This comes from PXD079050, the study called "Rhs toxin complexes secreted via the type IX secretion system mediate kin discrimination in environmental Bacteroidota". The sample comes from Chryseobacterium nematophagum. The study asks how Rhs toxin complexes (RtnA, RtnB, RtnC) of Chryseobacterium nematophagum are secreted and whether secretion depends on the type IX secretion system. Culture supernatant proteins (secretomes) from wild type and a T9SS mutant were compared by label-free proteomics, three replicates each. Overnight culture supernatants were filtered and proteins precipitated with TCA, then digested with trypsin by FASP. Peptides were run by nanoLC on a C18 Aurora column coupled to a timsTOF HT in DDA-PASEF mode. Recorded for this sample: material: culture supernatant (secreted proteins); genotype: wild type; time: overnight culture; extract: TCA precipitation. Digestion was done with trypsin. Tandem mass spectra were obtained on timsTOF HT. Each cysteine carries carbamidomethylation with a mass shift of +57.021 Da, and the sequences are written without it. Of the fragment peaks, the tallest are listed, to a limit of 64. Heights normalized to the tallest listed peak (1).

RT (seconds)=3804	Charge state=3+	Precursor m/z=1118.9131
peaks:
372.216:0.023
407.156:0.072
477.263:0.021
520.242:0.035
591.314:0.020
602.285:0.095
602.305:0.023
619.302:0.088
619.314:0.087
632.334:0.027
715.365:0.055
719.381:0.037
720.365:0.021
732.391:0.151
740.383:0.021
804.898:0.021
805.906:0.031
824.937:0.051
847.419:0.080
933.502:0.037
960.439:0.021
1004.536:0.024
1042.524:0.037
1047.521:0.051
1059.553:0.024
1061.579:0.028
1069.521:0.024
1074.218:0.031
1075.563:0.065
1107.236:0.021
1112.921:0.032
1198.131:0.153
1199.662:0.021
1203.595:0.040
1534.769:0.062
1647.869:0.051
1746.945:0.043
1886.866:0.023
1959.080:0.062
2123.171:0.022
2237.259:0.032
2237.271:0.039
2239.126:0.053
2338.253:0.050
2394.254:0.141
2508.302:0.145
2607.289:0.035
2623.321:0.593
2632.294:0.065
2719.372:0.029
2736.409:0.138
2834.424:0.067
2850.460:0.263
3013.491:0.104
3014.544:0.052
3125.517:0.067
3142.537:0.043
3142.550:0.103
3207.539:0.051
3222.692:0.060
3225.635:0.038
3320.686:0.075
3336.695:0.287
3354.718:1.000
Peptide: LVEYNIDNGTNYLVVLGTTAEAATLSAEEKR
Chance of being right: 99%
Chemical formula: C146H236N38O52; Matched intensity: 68%; Source protein: 4-hydroxy-tetrahydrodipicolinate synthase (dapA, A0A3M7LAL7); Protein positions: 29-59; Protein's organism: Chryseobacterium nematophagum; Observed mass: 3353.717 Da; Order taken from the database: L1-V2, G9-N11, L13-V14, G17-E21, T24-L25, A27-R31
Interpreted peaks:
- p, 3354.718
- y25, 2623.321
- y27, 2850.460
- b6, 732.391
- y24, 2508.302
- y23, 2394.254
- y26, 2736.409
- y28, 3013.491
- y29, 3142.550
- b5-NH3, 602.285
- b5, 619.314
- b7, 847.419
- int. EYN, 407.156
- y29-NH3, 3125.517
- y10, 1075.563
- y15, 1534.769
- y19, 1959.080
- b6-NH3, 715.365
- y16, 1647.869
- y17, 1746.945
- y6, 719.381
- y8, 933.502
- int. EYNI, 520.242
- p-H2O+++, 1112.921
- y26-NH3, 2719.372
- y20++, 1061.579
- y5, 632.334
- y9, 1004.536
- a5, 591.314